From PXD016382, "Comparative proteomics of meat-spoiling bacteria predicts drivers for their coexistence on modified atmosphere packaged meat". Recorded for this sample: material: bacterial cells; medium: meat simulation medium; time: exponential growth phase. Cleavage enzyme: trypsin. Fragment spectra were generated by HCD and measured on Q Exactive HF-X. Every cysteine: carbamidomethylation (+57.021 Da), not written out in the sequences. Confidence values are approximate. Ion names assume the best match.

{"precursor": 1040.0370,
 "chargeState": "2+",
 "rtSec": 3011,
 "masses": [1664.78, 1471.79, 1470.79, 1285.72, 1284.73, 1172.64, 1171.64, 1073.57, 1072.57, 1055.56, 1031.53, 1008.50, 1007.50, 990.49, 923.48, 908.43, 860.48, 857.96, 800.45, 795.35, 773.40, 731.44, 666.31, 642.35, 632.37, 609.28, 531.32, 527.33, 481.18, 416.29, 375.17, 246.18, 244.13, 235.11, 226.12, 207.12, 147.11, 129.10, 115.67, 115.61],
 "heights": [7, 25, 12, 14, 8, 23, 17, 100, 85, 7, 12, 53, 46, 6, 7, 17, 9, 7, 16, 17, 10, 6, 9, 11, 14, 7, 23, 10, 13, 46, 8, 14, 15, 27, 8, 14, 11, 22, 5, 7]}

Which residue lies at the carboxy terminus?
Lysine [K].

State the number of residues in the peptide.
19 residues long.

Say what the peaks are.
y1-18 (129.10), y1 (147.11), a2 (207.12), b2 (235.11), internal DK (244.13), y2 (246.18), internal MDK (375.17), y4 (416.29), b4 (481.18), y5 (531.32), b5 (609.28), y6 (632.37), b12-17^2 (666.31), y7 (731.44), b7 (795.35), y8 (860.48), b8 (908.43), b9 (1007.50), b9 iso1 (1008.50), precursor-17^2 (1031.53), y10 (1072.57), y10 iso1 (1073.57), y11 (1171.64), y11 iso1 (1172.64), y12 (1284.73), y14 (1470.79)

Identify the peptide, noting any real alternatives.
SFMDKGELVPDEVTN[+0.9840]GIVK (prob. 0.99)

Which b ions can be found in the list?
b2, b4, b5, b7, b8 and b9.

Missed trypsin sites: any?
Yes, 1: after K5.

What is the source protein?
Adenylate kinase (adk, A0AAW8RAN2, Carnobacterium divergens), residues 51 to 69.

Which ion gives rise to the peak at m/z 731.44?
The peak at m/z 731.44 belongs to y7, i.e. the last 7 residues (VTNGIVK), charge 1+.